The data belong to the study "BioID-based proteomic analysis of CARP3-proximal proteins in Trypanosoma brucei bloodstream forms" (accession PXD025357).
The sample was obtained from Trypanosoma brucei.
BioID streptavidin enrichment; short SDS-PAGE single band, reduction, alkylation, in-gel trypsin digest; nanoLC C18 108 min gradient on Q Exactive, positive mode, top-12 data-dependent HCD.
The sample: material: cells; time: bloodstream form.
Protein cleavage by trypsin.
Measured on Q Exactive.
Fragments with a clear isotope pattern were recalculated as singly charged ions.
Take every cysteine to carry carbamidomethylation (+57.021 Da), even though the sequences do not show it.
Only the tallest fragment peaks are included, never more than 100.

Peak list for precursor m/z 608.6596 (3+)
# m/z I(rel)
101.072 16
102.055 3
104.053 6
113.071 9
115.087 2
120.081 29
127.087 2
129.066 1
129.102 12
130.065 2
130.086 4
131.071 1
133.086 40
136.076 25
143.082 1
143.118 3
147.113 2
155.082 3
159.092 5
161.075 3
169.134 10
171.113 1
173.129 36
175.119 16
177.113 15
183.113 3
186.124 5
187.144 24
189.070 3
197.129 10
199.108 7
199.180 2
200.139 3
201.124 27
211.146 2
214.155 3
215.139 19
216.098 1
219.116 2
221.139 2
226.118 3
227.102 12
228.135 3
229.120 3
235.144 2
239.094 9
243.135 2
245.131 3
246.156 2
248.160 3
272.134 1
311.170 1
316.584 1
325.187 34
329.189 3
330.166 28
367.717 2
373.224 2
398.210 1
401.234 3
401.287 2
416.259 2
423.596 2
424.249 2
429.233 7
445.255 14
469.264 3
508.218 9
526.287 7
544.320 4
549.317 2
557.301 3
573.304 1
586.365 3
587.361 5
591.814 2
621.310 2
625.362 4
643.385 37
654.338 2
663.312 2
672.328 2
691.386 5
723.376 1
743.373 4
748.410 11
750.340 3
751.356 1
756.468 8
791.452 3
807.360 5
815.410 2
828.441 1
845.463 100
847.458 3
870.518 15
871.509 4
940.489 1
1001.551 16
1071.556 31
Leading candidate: SLEVPVQPEPGFVGVNR
Assignment confidence: 99%
Formula: C82H130N22O25; Share of listed intensity explained: 56%; Bond coverage: 12 of 16; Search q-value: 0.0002; Protein: Flagellar radial spoke component, putative (Tb11.02.2060, Q385W9); Protein positions: 215-231; Organism: Trypanosoma brucei
Ions assigned: 101.07 [Q immonium], 102.06 [E immonium], 120.08 [F immonium], 127.09 [int PG-CO], 155.08 [int PG], 169.13 [int VP-CO], 173.13 [a2], 175.12 [y1], 183.11 [b2-H2O], 197.13 [int VP], 199.11 [int PE-CO], 200.14 [int VQ-CO], 201.12 [b2], 215.14 [int LE-CO], 226.12 [int QP], 227.10 [int PE], 228.14 [int VQ], 229.12 [int EV], 243.14 [int LE], 272.13 [y2-NH3], 325.19 [int PVQ], 330.17 [b3], 429.23 [b4], 445.26 [y4], 526.29 [b5], 544.32 [y5], 625.36 [b6], 691.39 [y6], 748.41 [y7], 828.44 [y8-NH3], 845.46 [y8], 1071.56 [y10]